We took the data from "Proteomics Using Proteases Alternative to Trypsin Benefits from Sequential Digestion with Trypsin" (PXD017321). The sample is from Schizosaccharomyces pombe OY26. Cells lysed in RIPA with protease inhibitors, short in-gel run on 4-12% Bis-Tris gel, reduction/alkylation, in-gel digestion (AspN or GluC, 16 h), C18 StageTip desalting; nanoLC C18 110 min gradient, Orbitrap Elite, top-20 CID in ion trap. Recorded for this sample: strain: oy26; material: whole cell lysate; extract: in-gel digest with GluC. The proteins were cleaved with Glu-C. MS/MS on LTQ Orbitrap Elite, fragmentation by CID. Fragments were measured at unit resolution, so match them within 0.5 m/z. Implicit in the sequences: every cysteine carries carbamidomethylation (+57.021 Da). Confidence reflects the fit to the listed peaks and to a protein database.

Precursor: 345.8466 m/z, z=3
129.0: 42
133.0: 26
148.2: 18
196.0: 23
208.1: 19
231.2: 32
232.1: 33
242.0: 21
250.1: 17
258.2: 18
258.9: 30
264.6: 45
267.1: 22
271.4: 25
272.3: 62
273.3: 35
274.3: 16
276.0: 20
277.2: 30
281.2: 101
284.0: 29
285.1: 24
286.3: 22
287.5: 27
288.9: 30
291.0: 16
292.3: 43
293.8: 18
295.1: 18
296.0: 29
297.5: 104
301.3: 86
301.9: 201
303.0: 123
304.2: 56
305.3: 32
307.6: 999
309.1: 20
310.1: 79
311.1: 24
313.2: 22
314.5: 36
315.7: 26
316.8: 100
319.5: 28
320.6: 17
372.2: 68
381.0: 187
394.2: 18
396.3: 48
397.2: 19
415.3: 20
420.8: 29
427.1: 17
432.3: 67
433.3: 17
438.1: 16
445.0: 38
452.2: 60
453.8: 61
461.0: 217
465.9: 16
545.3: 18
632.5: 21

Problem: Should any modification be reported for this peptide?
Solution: No.

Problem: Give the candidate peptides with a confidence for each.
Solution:
- DCKSLKRE (prob. 0.99)

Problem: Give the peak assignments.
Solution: 307.6 is y7 3+, 461.0 is y7 2+, 381.0 is y6 2+, 316.8 is y5 2+, 432.3 is y3, 632.5 is y5, 276.0 is b2, 433.3 is y3 isotope

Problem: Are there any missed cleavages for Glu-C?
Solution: No missed sites.